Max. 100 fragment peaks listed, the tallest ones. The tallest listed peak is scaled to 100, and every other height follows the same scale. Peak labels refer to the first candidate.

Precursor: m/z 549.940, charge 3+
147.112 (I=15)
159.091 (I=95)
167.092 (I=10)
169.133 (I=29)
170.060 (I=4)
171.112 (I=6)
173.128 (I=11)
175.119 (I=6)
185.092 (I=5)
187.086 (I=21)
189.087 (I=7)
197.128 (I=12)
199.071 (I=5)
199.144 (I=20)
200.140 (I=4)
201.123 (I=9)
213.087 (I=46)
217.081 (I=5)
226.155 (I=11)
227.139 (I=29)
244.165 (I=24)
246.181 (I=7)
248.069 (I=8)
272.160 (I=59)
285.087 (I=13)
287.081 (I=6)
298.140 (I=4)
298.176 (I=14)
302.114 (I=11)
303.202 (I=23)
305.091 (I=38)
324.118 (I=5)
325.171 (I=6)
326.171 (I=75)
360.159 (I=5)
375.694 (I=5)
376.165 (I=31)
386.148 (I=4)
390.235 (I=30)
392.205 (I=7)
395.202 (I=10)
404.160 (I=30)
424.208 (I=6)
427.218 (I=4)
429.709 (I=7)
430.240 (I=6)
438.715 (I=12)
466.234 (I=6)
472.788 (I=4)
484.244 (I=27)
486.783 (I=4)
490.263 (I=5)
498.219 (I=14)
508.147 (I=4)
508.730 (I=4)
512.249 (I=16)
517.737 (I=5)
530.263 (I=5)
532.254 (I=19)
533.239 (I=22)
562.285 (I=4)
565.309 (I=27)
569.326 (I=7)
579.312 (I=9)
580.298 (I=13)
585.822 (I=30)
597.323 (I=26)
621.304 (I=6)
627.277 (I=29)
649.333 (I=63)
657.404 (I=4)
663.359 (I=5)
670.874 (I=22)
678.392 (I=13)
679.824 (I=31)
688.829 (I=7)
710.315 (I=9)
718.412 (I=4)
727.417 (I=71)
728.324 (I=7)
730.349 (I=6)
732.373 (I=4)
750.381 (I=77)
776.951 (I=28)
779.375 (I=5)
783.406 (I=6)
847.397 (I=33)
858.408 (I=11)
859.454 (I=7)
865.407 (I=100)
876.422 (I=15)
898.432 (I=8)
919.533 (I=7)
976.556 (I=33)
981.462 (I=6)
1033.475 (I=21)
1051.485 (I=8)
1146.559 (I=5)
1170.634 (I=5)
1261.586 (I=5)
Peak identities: 147.11 -> y1 +K; 246.18 -> y2 +V; 303.20 -> y3 +G; 390.24 -> y4 +S; 649.33 -> y6 +VC(+57.02); 325.17 -> y6^2+; 750.38 -> y7 +T; 375.69 -> y7^2+; 865.41 -> y8 +D; 1051.49 -> y9 +W; 688.83 -> y12^2+ +PDL; 171.11 -> b1 +(+57.02)-L; 272.16 -> b2 +T; 484.24 -> b4 +PD; 597.32 -> b5 +L; 783.41 -> b6 +W; 898.43 -> b7 +D; 532.25 -> y5-H2O; 533.24 -> y5-NH3; 732.37 -> y7-H2O; 847.40 -> y8-H2O; 1033.48 -> y9-H2O; 517.74 -> y9-NH3^2+; 1146.56 -> y10-H2O; 1261.59 -> y11-H2O; 679.82 -> y12-H2O^2+; 730.35 -> y13-H2O^2+; 466.23 -> b4-H2O; 579.31 -> b5-H2O; 981.46 -> b8-H2O; 244.17 -> a2; 569.33 -> a5; 173.13 -> int. TV-CO; 185.09 -> int. PD-CO; 189.09 -> int. DT-CO; 199.07 -> int. DT-H2O; 201.12 -> int. TV; 213.09 -> int. PD; 217.08 -> int. DT; 248.07 -> int. C(+57.02)S; 287.08 -> int. C(+57.02)SG-H2O; 302.11 -> int. WD; 305.09 -> int. C(+57.02)SG; 326.17 -> int. PDL; 404.16 -> int. VC(+57.02)SG; 427.22 -> int. TPDL; 512.25 -> int. PDLW; 627.28 -> int. PDLWD; 728.32 -> int. PDLWDT; 159.09 -> imm(W)
Sequences that fit:
#1 (+57.02)-LTPDLWDTVC(+57.02)SGVK, 70%
Precursor neutral mass: 1646.798 Da

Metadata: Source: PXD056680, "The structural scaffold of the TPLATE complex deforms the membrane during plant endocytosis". In terms of species, the sample is from Arabidopsis thaliana. The digest was prepared with trypsin.